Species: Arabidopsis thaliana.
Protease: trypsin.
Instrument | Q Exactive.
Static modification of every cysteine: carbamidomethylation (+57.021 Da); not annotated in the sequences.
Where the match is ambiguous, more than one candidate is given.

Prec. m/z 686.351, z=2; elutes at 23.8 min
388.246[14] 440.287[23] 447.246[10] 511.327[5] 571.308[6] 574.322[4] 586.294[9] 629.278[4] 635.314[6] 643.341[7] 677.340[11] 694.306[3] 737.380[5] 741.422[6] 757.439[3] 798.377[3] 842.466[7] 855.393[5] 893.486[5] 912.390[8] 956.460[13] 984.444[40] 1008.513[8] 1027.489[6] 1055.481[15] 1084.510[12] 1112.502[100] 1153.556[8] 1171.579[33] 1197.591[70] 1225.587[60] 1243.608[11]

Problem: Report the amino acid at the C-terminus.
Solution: Lysine, symbol K.

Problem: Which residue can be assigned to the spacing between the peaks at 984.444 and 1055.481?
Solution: Gap 71.037: alanine (A), residue mass 71.037.

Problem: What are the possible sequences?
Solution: SLYDRYGEAGLK
Assignment confidence: confident
Could also be: none

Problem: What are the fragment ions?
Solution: 447.246 = y8^2+, 574.322 = y6, 586.294 = y10^2+, 635.314 = b5, 677.340 = parent-H2O^2+, 737.380 = y7, 798.377 = b6, 855.393 = b7, 893.486 = y8, 984.444 = b8, 1008.513 = y9, 1027.489 = a9, 1055.481 = b9, 1084.510 = a10, 1112.502 = b10, 1153.556 = y10-H2O, 1171.579 = y10, 1197.591 = a11, 1225.587 = b11

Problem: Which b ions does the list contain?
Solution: b5, b6, b7, b8, b9, b10 and b11.

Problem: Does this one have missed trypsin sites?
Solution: Cleavage did not occur after R5; the total is 1.

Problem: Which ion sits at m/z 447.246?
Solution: m/z 447.246, ion y8^2+, the last 8 residues (RYGEAGLK), charge 2+.